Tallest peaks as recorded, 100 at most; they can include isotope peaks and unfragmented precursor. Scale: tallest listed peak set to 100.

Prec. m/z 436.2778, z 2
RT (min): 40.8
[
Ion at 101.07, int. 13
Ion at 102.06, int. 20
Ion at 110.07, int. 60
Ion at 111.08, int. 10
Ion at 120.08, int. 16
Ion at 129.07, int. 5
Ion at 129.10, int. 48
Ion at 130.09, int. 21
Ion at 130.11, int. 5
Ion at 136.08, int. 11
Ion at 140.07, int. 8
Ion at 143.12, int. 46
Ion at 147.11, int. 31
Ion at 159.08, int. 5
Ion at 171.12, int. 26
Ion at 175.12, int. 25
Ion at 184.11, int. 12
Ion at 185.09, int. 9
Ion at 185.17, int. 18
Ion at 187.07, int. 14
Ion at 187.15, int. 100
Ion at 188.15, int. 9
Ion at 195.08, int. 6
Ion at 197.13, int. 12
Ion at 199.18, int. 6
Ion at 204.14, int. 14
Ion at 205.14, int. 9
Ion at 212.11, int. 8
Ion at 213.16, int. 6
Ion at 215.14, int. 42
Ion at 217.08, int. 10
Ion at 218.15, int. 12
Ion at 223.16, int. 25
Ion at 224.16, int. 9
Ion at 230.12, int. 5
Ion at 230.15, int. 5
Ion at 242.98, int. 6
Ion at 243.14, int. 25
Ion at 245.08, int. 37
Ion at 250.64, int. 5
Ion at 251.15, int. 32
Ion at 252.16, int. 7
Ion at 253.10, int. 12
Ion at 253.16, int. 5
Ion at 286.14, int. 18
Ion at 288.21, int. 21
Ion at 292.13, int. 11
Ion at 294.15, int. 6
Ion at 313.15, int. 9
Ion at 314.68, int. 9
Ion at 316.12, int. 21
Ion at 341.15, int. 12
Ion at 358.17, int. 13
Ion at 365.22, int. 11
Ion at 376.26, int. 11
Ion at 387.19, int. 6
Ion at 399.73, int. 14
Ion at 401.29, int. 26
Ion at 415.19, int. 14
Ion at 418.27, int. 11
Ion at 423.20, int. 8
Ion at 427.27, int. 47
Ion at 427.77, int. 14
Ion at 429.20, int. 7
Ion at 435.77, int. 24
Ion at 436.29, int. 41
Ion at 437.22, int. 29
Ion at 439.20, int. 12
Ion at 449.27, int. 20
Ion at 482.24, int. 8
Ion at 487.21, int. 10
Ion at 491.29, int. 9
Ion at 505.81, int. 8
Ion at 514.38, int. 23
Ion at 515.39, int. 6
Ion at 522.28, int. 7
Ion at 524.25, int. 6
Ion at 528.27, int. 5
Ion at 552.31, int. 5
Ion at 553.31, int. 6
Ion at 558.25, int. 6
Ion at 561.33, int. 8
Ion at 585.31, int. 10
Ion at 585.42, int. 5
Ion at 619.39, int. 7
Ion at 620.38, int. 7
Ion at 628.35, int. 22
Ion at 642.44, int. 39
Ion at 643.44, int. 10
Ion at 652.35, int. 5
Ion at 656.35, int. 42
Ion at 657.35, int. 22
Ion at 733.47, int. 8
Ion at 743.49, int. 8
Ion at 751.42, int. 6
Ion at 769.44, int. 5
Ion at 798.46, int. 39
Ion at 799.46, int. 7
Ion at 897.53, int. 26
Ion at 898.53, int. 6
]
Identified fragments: 101.07 = a1, 175.12 = y1, 212.11 = b2-H2O, 230.12 = b2, 288.21 = y2, 341.15 = b4-NH3, 401.29 = y3, 427.27 = precursor-H2O(2+), 427.77 = precursor-H2O(2+) M+1, 514.38 = y4, 585.42 = y5, 642.44 = y6, 643.44 = y6 M+1, 743.49 = y7
Putative peptide: QTGALILR - confident, 98%
Mods: none; Molecular formula: C38H70N12O11; Calculated mass: 870.5287 Da; Error: +14.1 ppm; Intensity explained: 16%; Backbone bonds with an ion: 7 of 7; Precursor neutral mass: 870.541 Da

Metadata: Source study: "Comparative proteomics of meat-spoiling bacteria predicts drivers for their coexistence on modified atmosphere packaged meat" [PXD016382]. Sample conditions: material: bacterial cells; medium: meat simulation medium; time: exponential growth phase. Peptides were produced with trypsin as the protease. Precursors were fragmented using HCD; instrument: Q Exactive HF-X.